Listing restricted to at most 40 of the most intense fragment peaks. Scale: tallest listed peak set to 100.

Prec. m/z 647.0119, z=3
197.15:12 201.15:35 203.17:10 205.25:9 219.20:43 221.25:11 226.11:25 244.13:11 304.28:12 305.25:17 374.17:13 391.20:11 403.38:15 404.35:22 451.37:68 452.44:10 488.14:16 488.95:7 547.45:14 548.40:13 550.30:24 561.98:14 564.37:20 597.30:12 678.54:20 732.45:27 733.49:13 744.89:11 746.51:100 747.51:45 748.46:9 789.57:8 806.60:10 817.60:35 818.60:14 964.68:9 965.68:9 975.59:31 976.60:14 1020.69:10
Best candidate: [+304.2054]-VNDVNEFAPVFVER
Conf.: secure
Molecular formula: C81[13C]7H135N22[15N]O26 | Calculated mass: 1938.0154 Da | Precursor error: -0.8 ppm | Matched intensity: 48% | Measured neutral mass: 1938.014 Da | Residues the ladder does not order: N2-V4, P9-V10, E13-R14
Peak identities:
197.15 12 none
201.15 35 none
203.17 10 none
205.25 9 none
219.20 43 none
221.25 11 none
226.11 25 none
244.13 11 none
304.28 12 y2
305.25 17 none
374.17 13 none
391.20 11 none
403.38 15 y3
404.35 22 b1
451.37 68 none
452.44 10 none
488.14 16 none
488.95 7 none
547.45 14 y9++
548.40 13 none
550.30 24 y4
561.98 14 b7++
564.37 20 none
597.30 12 b8++
678.54 20 none
732.45 27 b4
733.49 13 b4 isotope
744.89 11 none
746.51 100 y6
747.51 45 y6 isotope
748.46 9 none
789.57 8 none
806.60 10 none
817.60 35 y7
818.60 14 none
964.68 9 y8
965.68 9 none
975.59 31 b6
976.60 14 b6 isotope
1020.69 10 none

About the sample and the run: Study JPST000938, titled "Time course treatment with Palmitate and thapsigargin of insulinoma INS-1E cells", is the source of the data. The sample was prepared from Rattus rattus. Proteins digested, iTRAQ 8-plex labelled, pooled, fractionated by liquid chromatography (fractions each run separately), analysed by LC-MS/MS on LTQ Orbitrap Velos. Experimental condition: material: INS-1E insulinoma cells; strain: INS-1E. Digestion: trypsin. Run on LTQ Orbitrap Velos, fragmented with CID. Low-resolution MS/MS; allow 0.5 m/z on fragment masses.